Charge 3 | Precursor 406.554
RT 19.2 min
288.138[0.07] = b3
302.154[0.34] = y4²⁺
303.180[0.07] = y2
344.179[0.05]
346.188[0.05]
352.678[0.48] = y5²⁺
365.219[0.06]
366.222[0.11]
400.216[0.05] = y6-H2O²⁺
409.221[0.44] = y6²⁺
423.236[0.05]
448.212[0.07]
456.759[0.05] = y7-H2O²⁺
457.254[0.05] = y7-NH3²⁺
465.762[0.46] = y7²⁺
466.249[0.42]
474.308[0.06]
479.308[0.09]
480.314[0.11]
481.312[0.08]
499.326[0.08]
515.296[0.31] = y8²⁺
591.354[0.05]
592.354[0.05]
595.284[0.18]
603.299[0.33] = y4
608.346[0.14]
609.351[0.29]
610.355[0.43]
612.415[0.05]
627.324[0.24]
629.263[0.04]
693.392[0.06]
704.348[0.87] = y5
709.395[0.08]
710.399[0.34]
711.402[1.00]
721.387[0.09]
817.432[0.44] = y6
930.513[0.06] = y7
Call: GMVLITHYQR (prob. 99%)
Mods: none | Chemical formula: C54H88N16O14S | Monoisotopic mass: 1216.6387 Da | Explained intensity: 49% | Backbone bonds with an ion: 6 of 9 | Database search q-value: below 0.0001 | Protein match: FeS assembly ATPase SufC (sufC, Q1DD59) | Observed mass: 1216.640 Da

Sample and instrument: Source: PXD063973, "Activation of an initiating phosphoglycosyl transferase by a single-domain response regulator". Sample source (organism): Myxococcus xanthus DK 1622. Sample conditions: strain: DK1622 background; material: cells. Enzyme used for proteolysis: trypsin. Fragmentation was carried out by HCD, with Orbitrap Exploris 480 as the instrument.